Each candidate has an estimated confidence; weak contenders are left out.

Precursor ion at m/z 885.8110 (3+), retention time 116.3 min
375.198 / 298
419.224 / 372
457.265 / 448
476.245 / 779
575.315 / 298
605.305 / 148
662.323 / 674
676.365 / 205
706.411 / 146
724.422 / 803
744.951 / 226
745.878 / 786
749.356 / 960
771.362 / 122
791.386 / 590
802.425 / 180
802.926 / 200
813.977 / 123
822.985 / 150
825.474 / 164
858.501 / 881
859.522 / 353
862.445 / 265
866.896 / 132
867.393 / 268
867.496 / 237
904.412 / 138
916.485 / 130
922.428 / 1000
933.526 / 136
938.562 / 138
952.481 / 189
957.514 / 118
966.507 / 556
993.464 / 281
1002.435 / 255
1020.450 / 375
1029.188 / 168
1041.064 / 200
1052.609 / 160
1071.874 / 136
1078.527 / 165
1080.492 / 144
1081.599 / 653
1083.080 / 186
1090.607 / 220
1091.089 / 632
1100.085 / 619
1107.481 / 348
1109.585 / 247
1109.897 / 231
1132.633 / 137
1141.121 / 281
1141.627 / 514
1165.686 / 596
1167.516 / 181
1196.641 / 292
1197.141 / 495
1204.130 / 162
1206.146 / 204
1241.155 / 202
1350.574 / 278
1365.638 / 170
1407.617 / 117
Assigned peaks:
y3	375.198
b4	457.265
y4	476.245
y5	575.315
y6	676.365
b7-H2O	706.411
b7	724.422
y14^2	745.878
y7	791.386
y15^2	802.425
y15^2 M+1	802.926
b8	825.474
y8-H2O	904.412
y8	922.428
b9	938.562
y18^2	966.507
y9	993.464
y10	1080.492
y21-H2O^2	1091.089
y21^2	1100.085
b11	1165.686
Possible peptides:
  IQ[Deamidated]LTPGITLNIPIISSAMDTVTEAR 95%
PTMs: deamidation on Q2
Chemical formula: C116H199N29O39S
Precursor mass error: -3.3 ppm
Intensity explained: 43%
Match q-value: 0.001
Observed mass: 2654.411 Da

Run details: The sample was digested using trypsin. For these measurements the instrument was LTQ Orbitrap Velos and fragmentation was done by CID.